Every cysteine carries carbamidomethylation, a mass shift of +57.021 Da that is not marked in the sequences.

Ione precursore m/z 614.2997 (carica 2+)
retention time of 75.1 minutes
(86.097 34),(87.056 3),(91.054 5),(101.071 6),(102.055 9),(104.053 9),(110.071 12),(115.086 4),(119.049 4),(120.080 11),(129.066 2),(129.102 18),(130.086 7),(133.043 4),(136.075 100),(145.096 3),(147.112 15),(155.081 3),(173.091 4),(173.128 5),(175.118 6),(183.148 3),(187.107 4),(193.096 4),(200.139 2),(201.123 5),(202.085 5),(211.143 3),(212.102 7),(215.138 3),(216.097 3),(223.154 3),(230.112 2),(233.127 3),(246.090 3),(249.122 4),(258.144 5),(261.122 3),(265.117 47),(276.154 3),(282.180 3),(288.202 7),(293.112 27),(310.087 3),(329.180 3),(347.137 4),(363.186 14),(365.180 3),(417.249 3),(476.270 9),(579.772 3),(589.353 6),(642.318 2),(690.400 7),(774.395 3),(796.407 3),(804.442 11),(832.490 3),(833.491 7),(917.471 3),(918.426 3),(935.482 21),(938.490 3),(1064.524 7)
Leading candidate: YEMNTLLSEK
Confidence: 99%
Other possibilities: none
PTMs: none
Chemical formula: C53H86N12O19S
Error: -0.4 ppm
Share of listed intensity explained: 71%
Cleavages seen: 9 of 9
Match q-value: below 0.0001
Measured neutral mass: 1226.585 Da
Order not shown by the fragments: none
Peak assignments:
147.112	y1
276.154	y2
363.186	y3
476.270	y4
589.353	y5
690.400	y6
804.442	y7
935.482	y8
1064.524	y9
293.112	b2
129.102	y1-H2O
130.086	y1-NH3
258.144	y2-H2O
917.471	y8-H2O
265.117	a2
173.128	int(LS-CO)
201.123	int(LS)
215.138	int(TL)
216.097	int(NT)
246.090	int(MN)
329.180	int(NTL)
347.137	int(MNT)
86.097	immonium L/I
87.056	immonium N
102.055	immonium E
104.053	immonium M
136.075	immonium Y

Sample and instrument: This one is from Sparus aurata. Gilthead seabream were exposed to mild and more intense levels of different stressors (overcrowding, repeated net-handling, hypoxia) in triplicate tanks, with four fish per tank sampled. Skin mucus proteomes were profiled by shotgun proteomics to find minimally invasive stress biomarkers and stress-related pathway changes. Sample details: material: skin mucus; treatment: hypoxia. The protease used was trypsin. Source instrument: Q Exactive.